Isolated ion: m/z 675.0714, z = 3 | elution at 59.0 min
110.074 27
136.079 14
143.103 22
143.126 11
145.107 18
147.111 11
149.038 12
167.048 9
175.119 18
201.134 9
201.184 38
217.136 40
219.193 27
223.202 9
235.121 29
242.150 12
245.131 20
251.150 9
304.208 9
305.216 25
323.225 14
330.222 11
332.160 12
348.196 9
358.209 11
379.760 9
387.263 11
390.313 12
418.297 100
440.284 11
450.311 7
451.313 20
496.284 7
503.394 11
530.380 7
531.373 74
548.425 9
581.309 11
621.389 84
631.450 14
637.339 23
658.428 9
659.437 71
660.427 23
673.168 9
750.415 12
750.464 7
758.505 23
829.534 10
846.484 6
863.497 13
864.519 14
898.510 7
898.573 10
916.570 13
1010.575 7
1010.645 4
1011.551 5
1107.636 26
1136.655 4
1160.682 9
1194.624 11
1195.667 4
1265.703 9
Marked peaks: 175.119 y1+, 621.389 y5+, 750.415 y6+, 863.497 y7+, 1010.575 y8+, 1107.636 y9+, 1265.703 y11+, 418.297 b1+, 531.373 b2+, 659.437 b3+, 758.505 b4+, 829.534 b5+, 916.570 b6+, 1160.682 b8+, 846.484 y7-NH3+, 898.573 b6-H2O+, 503.394 a2+, 631.450 a3+, 242.150 internal LQ, 251.150 internal HL, 332.160 internal SPF, 358.209 internal PFL, 110.074 H immonium
First choice: [iTRAQ8plex]-LLQVASPFLEPHLVR, probability 99%
Mods: an iTRAQ 8-plex tag on the N-terminus | Theoretical neutral mass: 2022.1933 Da | Precursor mass error: -0.5 ppm | Explained intensity: 51% | Cleavages seen: 11 of 14 | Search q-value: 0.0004 | Measured neutral mass: 2022.192 Da

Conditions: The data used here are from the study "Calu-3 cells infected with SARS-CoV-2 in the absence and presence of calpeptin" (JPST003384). The sample derives from Homo sapiens. Recorded for this sample: strain: Calu-3; material: cells. The protein sample was treated with trypsin for digestion. The mass spectrometer used for acquisition was TripleTOF 5600.